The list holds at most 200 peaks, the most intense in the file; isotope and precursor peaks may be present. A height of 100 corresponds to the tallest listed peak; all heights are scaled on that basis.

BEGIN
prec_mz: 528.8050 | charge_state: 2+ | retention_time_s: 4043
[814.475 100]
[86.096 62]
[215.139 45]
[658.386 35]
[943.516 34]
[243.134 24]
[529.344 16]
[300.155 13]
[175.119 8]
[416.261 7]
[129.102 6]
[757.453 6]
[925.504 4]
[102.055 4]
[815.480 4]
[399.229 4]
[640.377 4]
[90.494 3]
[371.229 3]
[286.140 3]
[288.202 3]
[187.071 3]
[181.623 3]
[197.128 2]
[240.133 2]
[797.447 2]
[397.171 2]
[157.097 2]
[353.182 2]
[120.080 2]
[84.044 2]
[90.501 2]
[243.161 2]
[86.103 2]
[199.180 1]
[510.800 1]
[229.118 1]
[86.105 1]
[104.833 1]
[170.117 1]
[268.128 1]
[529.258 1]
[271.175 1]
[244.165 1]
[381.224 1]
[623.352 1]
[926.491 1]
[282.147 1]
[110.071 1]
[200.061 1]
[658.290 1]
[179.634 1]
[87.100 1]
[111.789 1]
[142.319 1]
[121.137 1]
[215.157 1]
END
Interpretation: IEGVELQLR, almost certain
Formula: C46H81N13O15 | Precursor mass error: -1.9 ppm | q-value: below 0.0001 | Neutral mass: 1055.595 Da
Peak labels: 814.475 -> y7 | 86.096 -> imm(L/I) | 215.139 -> a2 | 658.386 -> y5 | 943.516 -> y8 | 243.134 -> b2 | 300.155 -> b3 | 175.119 -> y1 | 416.261 -> y3 | 129.102 -> internal GV-CO | 757.453 -> y6 | 925.504 -> y8-H2O | 102.055 -> imm(E) | 815.480 -> y7 iso1 | 640.377 -> y5-H2O | 286.140 -> internal EGV | 288.202 -> y2 | 187.071 -> internal EG | 797.447 -> y7-NH3 | 157.097 -> internal GV | 84.044 -> imm(E-H2O) | 229.118 -> internal VE | 268.128 -> internal EGV-H2O | 271.175 -> y2-NH3 | 926.491 -> y8-NH3 | 282.147 -> b3-H2O | 87.100 -> imm(L/I) iso1

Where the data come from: Organism: Arabidopsis thaliana. Experimental condition: genotype: DCS2 overexpression (YFP tag); treatment: immunoprecipitation bait DCS2 (YFP tag). Digestion: trypsin. MS instrument: Orbitrap Fusion | fragmentation: HCD.